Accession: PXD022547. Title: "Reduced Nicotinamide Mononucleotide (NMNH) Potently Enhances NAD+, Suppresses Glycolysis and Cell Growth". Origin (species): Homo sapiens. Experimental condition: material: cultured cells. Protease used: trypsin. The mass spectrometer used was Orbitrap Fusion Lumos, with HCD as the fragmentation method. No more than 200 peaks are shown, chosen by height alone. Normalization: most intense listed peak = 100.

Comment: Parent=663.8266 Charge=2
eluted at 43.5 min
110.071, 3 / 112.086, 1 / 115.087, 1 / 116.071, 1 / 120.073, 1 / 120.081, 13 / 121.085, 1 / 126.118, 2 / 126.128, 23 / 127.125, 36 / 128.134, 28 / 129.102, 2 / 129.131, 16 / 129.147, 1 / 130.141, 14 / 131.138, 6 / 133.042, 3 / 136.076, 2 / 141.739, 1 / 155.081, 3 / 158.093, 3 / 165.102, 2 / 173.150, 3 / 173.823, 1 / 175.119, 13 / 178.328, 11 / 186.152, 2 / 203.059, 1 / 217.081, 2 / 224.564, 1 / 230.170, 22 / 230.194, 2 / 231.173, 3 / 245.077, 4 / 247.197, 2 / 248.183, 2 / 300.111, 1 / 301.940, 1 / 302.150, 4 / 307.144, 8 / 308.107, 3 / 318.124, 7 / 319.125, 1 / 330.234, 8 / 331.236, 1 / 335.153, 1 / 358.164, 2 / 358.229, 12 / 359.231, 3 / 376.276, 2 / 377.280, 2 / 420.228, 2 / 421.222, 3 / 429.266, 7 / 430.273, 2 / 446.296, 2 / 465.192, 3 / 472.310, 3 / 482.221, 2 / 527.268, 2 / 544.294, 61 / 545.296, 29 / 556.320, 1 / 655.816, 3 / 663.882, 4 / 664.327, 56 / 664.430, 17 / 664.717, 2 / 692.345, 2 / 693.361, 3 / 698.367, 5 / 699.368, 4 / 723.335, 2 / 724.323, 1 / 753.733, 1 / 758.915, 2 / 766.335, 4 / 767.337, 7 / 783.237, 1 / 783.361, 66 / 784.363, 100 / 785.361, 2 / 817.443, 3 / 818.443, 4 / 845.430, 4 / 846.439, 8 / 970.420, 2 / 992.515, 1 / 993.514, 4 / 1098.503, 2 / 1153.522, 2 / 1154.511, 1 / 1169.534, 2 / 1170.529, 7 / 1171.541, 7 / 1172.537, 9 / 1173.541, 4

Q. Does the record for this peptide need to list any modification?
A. Yes, it is modified: a TMT 6/10/11-plex tag on the N-terminus and carbamidomethylation on C8.

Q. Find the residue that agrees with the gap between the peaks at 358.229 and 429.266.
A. Between the peaks lies a gap of 71.037, matching alanine (A), for which the residue mass is 71.037.

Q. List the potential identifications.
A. (+229.16)-QADPGFFC(+57.02)R (confidence 0.99)

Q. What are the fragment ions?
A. 112.086 Imm-R-NH3, 120.081 Imm-F, 121.085 Imm-F iso1, 126.118 reporter, 126.128 reporter, 127.125 reporter, 128.134 reporter, 129.131 reporter, 130.141 reporter, 131.138 reporter, 133.042 Imm-C(cam), 155.081 internal PG, 158.093 y1-NH3, 175.119 y1, 230.170 cleaved tag, 231.173 cleaved tag iso1, 302.150 internal PGF, 308.107 internal FC(+57.02), 318.124 y2-NH3, 319.125 y2-NH3 iso1, 330.234 a1, 331.236 a1 iso1, 335.153 y2, 358.229 b1, 359.231 b1 iso1, 429.266 b2, 430.273 b2 iso1, 465.192 y3-NH3, 482.221 y3, 527.268 b3-NH3, 544.294 b3, 545.296 b3 iso1, 698.367 b5, 699.368 b5 iso1, 766.335 y6-NH3, 783.361 y6, 817.443 a6, 845.430 b6, 992.515 b7